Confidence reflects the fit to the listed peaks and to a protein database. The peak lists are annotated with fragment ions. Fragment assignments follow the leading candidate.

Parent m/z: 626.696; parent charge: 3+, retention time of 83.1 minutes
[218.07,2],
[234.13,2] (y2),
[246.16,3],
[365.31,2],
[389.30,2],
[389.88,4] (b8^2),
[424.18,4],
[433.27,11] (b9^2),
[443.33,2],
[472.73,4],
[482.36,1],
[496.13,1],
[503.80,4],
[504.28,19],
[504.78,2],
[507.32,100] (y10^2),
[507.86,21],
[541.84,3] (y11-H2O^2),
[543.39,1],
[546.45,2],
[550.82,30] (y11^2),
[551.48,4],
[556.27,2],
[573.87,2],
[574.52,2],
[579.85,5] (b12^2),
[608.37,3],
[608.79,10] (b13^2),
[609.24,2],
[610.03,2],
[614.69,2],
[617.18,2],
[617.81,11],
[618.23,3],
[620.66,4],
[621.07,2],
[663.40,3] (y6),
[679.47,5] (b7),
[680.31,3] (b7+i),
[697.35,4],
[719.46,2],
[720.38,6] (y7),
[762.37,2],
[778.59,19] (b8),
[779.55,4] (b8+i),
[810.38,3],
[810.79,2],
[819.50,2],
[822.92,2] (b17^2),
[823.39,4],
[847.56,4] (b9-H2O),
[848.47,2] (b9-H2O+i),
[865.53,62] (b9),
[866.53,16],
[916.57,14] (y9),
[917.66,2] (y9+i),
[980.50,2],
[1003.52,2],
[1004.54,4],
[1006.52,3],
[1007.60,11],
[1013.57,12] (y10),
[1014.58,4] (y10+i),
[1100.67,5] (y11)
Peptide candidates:
* AGLKPVLVSPPVGGQLMSK | very high, 99%
Modified residues: none; Molecular formula: C85H148N22O23S; Bonds covered: 7 of 18; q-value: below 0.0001; Protein match: Thioredoxin domain-containing protein (AB1Y20_015112, A0AB34JXH3); Precursor neutral mass: 1877.066 Da

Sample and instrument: Sample species: Prymnesium parvum. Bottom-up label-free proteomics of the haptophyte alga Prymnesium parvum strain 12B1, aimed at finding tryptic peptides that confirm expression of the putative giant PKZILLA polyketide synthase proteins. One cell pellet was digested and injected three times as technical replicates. Experimental condition: strain: 12B1; material: lyophilized cell pellet; extract: tryptic peptides (urea/SDS lysate). The proteins had been digested by trypsin. The instrument was Orbitrap Fusion, and the fragmentation method was CID. Fragment masses are of low resolution, good to about 0.5 m/z.